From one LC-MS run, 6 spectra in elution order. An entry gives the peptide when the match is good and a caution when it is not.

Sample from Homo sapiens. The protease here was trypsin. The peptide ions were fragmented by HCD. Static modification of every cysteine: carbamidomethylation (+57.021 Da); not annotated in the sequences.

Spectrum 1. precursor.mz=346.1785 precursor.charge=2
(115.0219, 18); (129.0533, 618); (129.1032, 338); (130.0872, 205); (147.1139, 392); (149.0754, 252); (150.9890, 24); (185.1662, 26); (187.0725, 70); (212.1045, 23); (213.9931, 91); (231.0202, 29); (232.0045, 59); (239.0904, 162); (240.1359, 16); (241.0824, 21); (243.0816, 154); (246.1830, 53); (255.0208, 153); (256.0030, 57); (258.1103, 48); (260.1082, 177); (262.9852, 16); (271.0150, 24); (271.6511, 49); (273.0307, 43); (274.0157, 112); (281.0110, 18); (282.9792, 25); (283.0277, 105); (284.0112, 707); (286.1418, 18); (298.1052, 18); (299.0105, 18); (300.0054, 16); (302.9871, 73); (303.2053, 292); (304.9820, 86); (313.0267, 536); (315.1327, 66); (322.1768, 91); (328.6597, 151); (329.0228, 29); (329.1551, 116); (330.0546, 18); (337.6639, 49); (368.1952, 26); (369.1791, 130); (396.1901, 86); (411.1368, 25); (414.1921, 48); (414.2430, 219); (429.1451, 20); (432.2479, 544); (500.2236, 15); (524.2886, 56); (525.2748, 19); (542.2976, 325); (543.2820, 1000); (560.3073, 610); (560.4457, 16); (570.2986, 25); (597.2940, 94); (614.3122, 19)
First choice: MQEGVK - near certain
Calculated mass: 690.3371 Da
Precursor mass error: +7.8 ppm
Measured neutral mass: 690.342 Da
Marked peaks:
- y1-H2O, 129.1032
- y1-NH3, 130.0872
- y1, 147.1139
- internal-EG, 187.0725
- b2-NH3, 243.0816
- y2, 246.1830
- internal-QE, 258.1103
- b2, 260.1082
- y5-H2O^2, 271.6511
- internal-EGV, 286.1418
- y3, 303.2053
- internal-QEG, 315.1327
- precursor-NH3^2, 337.6639
- b4-NH3, 429.1451
- y4, 432.2479
- y5-H2O, 542.2976
- y5-NH3, 543.2820
- y5, 560.3073

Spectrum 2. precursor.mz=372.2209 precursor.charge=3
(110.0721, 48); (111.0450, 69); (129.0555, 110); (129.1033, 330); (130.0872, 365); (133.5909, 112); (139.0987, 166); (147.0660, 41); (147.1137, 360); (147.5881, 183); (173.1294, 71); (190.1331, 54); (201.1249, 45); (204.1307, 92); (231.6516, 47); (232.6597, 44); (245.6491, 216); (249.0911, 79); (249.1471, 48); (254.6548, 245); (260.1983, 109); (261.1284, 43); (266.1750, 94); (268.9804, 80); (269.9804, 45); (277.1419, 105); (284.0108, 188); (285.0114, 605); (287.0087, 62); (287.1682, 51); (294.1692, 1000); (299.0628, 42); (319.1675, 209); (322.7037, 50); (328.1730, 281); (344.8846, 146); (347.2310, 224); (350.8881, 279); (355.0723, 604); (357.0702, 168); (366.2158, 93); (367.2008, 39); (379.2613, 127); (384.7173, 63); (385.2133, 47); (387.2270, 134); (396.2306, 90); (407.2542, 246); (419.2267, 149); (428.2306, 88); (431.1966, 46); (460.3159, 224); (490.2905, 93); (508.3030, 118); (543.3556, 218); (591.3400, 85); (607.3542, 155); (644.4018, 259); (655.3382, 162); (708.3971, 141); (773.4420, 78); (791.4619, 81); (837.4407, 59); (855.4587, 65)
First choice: RHITM(ox)LSIK - near certain
Calculated mass: 1113.6328 Da
Precursor mass error: +7.2 ppm
Measured neutral mass: 1113.641 Da
Marked peaks:
- imm. H, 110.0721
- y1-H2O, 129.1033
- y1-NH3, 130.0872
- y1, 147.1137
- b2^2, 147.5881
- internal-LS-CO, 173.1294
- internal-LS, 201.1249
- b3^2, 204.1307
- b4-H2O^2, 245.6491
- internal-TM(ox), 249.0911
- b4^2, 254.6548
- y2, 260.1983
- internal-M(ox)L, 261.1284
- a2, 266.1750
- b2-NH3, 277.1419
- b2, 294.1692
- b5-H2O^2, 319.1675
- b5^2, 328.1730
- y3, 347.2310
- precursor-CH4SO^3, 350.8881
- precursor-H2O^3, 366.2158
- a3, 379.2613
- b6^2, 384.7173
- b3, 407.2542
- b7-H2O^2, 419.2267
- b7^2, 428.2306
- y4, 460.3159
- b4-H2O, 490.2905
- b4, 508.3030
- y5-CH4SO, 543.3556
- b5-CH4SO, 591.3400
- y5, 607.3542
- y6-CH4SO, 644.4018
- b5, 655.3382
- y6, 708.3971
- b7-CH4SO, 791.4619
- b7-H2O, 837.4407
- b7, 855.4587

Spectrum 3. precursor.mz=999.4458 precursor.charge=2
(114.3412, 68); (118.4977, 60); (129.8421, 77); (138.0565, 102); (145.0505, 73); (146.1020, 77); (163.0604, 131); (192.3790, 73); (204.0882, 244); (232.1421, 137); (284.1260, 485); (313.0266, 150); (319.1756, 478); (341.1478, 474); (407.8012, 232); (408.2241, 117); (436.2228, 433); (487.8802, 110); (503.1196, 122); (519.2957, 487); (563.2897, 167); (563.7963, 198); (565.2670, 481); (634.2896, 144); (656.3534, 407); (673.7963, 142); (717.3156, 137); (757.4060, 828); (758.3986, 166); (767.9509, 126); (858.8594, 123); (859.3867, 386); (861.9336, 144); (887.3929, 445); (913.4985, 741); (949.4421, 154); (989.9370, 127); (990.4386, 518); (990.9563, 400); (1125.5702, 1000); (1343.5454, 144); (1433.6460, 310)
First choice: (carb)-QIGPGESCPDGVTHSISGR at M+1 - likely; or (carb)-Q(deam)IGPGESCPDGVTHSISGR - long shot
Measured neutral mass: 1996.877 Da (M+1 peak)
Marked peaks (best match):
- y2, 232.1421
- internal-PGE, 284.1260
- y3, 319.1756
- internal-GPGE, 341.1478
- y5, 519.2957
- y11^2, 563.2897
- y11^2 M+1, 563.7963
- y12-H2O^2, 634.2896
- y6, 656.3534
- y7, 757.4060
- y9, 913.4985
- precursor-NH3^2, 990.4386
- y11, 1125.5702

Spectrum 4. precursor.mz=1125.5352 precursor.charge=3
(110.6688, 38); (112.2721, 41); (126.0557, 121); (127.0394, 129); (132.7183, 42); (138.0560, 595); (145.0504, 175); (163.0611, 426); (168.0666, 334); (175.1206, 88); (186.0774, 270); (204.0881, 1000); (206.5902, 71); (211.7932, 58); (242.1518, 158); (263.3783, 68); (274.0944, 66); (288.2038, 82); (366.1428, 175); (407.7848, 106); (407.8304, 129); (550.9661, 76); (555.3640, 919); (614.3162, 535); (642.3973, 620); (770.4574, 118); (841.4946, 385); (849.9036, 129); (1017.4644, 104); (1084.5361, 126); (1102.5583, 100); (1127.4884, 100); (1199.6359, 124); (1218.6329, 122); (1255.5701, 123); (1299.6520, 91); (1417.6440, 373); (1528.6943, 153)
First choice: LEDKQPGNMAGNFNLSLQGCDQ(deam)DAQSPGILR - very likely
Calculated mass: 3373.5667 Da
Precursor mass error: +5.1 ppm
Measured neutral mass: 3373.584 Da
Marked peaks:
- y1, 175.1206
- internal-LQ, 242.1518
- y2, 288.2038
- y5, 555.3640
- b5, 614.3162
- y6, 642.3973
- y7, 770.4574
- y8, 841.4946
- b16-H2O^2, 849.9036
- b12, 1255.5701
- y13, 1417.6440
- y14-NH3, 1528.6943

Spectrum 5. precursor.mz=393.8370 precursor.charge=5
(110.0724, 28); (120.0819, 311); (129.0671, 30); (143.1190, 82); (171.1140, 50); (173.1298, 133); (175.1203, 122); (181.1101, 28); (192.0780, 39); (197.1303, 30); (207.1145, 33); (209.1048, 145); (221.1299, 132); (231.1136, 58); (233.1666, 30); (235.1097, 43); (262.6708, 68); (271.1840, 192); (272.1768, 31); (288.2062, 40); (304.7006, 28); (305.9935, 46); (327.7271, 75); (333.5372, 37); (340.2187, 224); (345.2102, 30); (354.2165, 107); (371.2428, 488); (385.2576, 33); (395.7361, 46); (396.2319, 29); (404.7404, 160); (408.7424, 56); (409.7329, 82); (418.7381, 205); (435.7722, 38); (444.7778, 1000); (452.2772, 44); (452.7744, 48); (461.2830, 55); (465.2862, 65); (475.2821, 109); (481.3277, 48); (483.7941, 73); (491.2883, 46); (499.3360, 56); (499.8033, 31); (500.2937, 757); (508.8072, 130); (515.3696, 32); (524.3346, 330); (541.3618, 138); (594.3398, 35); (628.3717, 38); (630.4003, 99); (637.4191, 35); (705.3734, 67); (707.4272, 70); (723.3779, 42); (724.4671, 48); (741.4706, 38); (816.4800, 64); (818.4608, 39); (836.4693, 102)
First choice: AHKSIGLELQFSIPRLR - near certain
Calculated mass: 1964.1320 Da
Precursor mass error: +8.5 ppm
Measured neutral mass: 1964.149 Da
Marked peaks:
- imm. H, 110.0724
- imm. F, 120.0819
- internal-IG-CO, 143.1190
- internal-IG, 171.1140
- y1, 175.1203
- a2, 181.1101
- internal-FS-CO, 207.1145
- b2, 209.1048
- internal-FS, 235.1097
- y4-NH3^2, 262.6708
- y4^2, 271.1840
- y2, 288.2062
- y5^2, 327.7271
- b7-H2O^2, 345.2102
- b7^2, 354.2165
- y6^2, 371.2428
- b8-H2O^2, 409.7329
- b8^2, 418.7381
- y7-H2O^2, 435.7722
- y7^2, 444.7778
- b9^2, 475.2821
- y8-H2O^2, 499.8033
- y8-NH3^2, 500.2937
- y8^2, 508.8072
- y4-NH3, 524.3346
- y4, 541.3618
- b6, 594.3398
- y5-NH3, 637.4191
- b7, 707.4272
- b8-H2O, 818.4608
- b8, 836.4693

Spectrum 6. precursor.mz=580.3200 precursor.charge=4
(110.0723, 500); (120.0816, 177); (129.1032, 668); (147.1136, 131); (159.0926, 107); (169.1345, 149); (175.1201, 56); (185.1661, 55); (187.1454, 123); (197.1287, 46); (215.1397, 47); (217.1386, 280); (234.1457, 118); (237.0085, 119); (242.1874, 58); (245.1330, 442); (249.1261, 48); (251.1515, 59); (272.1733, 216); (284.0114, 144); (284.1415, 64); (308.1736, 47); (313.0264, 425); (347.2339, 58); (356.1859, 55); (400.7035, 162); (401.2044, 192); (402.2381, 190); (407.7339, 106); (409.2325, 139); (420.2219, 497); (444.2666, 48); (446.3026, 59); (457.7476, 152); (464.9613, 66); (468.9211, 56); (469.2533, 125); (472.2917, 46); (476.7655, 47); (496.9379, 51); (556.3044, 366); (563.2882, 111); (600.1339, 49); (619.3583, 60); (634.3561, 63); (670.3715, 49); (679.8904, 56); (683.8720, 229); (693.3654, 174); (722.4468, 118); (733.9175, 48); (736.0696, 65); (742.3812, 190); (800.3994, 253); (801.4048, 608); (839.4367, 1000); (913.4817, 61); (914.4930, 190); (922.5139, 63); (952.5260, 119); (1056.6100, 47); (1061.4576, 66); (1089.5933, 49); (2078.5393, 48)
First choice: IKMQEGVKMALHLPWFHPR - near certain
Calculated mass: 2317.2340 Da
Precursor mass error: +7.3 ppm
Measured neutral mass: 2317.251 Da
Marked peaks:
- imm. H, 110.0723
- imm. F, 120.0816
- imm. W, 159.0926
- y1, 175.1201
- b2, 242.1874
- b4^2, 251.1515
- y2, 272.1733
- y3, 409.2325
- y6^2, 420.2219
- internal-KMAL, 444.2666
- y11^3, 468.9211
- y7^2, 476.7655
- y4, 556.3044
- b12^2, 683.8720
- y5, 742.3812
- y6, 839.4367
- y7, 952.5260
- y8, 1089.5933